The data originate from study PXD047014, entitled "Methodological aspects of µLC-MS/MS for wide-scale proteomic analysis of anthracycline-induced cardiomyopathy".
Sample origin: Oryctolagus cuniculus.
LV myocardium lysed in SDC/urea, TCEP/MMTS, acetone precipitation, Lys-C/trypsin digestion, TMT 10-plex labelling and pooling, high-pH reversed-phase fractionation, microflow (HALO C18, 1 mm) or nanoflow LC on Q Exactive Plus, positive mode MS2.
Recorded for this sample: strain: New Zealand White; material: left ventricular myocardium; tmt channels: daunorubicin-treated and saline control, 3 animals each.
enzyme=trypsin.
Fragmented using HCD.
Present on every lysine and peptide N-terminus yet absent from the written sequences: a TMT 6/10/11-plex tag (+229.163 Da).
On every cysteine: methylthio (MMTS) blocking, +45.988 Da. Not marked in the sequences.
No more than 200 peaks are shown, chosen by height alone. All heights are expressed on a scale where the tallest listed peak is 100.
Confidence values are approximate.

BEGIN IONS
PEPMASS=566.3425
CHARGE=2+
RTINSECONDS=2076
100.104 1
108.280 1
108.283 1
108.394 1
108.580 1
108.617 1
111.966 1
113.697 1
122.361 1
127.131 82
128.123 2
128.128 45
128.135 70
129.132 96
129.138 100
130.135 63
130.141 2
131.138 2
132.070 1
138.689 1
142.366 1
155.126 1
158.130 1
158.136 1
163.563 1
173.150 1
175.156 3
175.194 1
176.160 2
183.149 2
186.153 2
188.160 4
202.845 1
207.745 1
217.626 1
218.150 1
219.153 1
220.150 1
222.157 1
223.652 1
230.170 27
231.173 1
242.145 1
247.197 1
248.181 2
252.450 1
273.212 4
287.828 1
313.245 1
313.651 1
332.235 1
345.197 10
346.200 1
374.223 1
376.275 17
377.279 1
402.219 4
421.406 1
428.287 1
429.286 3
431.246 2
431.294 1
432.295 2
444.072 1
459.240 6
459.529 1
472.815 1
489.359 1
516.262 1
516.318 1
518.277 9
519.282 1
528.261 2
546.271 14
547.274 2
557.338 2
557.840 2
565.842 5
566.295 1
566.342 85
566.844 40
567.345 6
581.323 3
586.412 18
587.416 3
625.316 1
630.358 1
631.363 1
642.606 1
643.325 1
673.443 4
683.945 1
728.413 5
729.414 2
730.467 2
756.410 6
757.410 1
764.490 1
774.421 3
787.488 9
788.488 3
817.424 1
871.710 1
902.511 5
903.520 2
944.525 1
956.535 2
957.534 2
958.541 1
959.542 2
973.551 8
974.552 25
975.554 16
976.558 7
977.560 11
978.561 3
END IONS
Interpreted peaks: 376.275 [y1 +K], 489.359 [y2 +I], 586.412 [y3 +P], 673.443 [y4 +S], 730.467 [y5 +G], 787.488 [y6 +G], 345.197 [b1 +D], 402.219 [b2 +G], 459.240 [b3 +G], 546.271 [b4 +S], 643.325 [b5 +P], 756.410 [b6 +I], 528.261 [b4-H2O], 625.316 [b5-H2O], 374.223 [a2], 431.246 [a3], 518.277 [a4], 728.413 [a6], 557.338 [prec-H2O(2+)], 566.342 [prec(2+)], 230.170 [intact tag], 127.131 [tag reporter], 128.123 [tag reporter], 128.128 [tag reporter], 128.135 [tag reporter], 129.132 [tag reporter], 129.138 [tag reporter], 130.135 [tag reporter], 130.141 [tag reporter], 131.138 [tag reporter], 231.173 [intact tag iso1], 346.200 [b1 iso1], 377.279 [y1 iso1], 519.282 [a4 iso1], 547.274 [b4 iso1], 557.840 [prec-H2O(2+) iso1], 566.844 [prec(2+) iso1], 567.345 [prec(2+) iso2], 587.416 [y3 iso1], 729.414 [a6 iso1], 757.410 [b6 iso1], 788.488 [y6 iso1]
Match: DGGSPIK (confidence 99%)
PTMs: only the fixed ones
Monoisotopic mass: 1130.6701 Da
Error: +0.3 ppm
Intensity explained: 83%
Bonds covered: 6 of 6
Measured neutral mass: 1130.670 Da
Stretches of unproven order: none